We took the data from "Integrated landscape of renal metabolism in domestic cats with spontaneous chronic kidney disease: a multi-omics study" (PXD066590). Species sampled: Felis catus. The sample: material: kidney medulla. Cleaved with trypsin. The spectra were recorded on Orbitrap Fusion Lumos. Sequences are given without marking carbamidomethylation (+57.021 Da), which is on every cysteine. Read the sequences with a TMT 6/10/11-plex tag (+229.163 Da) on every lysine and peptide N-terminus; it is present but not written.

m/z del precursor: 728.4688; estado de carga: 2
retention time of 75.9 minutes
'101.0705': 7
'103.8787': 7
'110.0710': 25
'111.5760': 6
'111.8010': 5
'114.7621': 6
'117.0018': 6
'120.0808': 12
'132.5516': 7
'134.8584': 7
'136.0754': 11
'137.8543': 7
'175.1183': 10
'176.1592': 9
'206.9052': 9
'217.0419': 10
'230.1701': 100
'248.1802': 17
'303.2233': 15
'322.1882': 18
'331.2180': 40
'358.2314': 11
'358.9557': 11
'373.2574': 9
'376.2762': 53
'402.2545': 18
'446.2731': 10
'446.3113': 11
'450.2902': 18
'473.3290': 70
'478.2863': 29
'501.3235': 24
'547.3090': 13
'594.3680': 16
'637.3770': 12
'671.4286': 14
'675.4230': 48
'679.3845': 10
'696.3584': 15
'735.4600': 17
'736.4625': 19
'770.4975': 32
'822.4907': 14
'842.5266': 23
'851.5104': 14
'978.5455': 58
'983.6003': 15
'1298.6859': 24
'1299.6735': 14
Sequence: ATVLGVAAAPK
Conf.: 95%
Competing matches: none in contention
Modified residues: only the fixed ones | Molecular formula: C61[13C]8H120N14[15N]2O17 | Calculated monoisotopic mass: 1454.9226 Da | Bonds covered: 7 of 10 | Species: Felis catus
Assignments: 376.28 (y1), 473.33 (y2), 842.53 (y7), 402.25 (b2), 501.32 (b3), 671.43 (b5), 770.50 (b6), 983.60 (b9), 230.17 (whole tag)